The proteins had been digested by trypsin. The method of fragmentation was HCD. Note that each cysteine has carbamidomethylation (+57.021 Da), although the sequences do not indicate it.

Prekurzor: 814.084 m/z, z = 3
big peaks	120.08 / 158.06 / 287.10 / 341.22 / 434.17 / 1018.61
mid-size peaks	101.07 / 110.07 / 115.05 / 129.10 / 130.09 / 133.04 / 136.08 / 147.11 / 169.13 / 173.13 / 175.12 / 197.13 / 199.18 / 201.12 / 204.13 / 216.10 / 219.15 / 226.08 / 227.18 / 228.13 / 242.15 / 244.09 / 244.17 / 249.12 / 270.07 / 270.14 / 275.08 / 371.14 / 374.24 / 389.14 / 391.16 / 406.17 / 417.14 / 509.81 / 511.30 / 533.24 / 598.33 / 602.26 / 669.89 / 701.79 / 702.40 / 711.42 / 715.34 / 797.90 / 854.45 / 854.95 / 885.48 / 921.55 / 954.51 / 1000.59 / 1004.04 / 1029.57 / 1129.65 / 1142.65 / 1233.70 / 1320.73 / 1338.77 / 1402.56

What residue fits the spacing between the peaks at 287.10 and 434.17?
The match is phenylalanine (F): gap 147.07, residue mass 147.07.

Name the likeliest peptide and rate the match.
[Carbamyl]-NEFVSLINCSSQPPLISHGIGK (confidence 0.99)

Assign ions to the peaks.
y(1) (147.11), y(2) (204.13), y(4) (374.24), y(5) (511.30), y(6) (598.33), y(7) (711.42), y(9) (921.55), y(10) (1018.61), y(10)^2 (509.81), y(12) (1233.70), y(13) (1320.73), y(15)^2 (797.90), y(16)^2 (854.45), y(18)^2 (954.51), y(19)^2 (1004.04), b(1) (158.06), b(2) (287.10), b(3) (434.17), b(4) (533.24), y(1)-H2O (129.10), y(1)-NH3 (130.09), y(10)-H2O (1000.59), y(11)-NH3 (1129.65), b(2)-NH3 (270.07), b(3)-NH3 (417.14), b(5)-H2O (602.26), b(6)-H2O (715.34), a(3) (406.17), internal SL-CO (173.13), internal LI-CO (199.18), internal SL (201.12), internal SQ (216.10), internal LI (227.18), internal IN (228.13), internal NC (275.08), internal LIN (341.22), Imm-Q (101.07), Imm-H (110.07), Imm-F (120.08), Imm-C(cam) (133.04), y(16)^2 13C (854.95)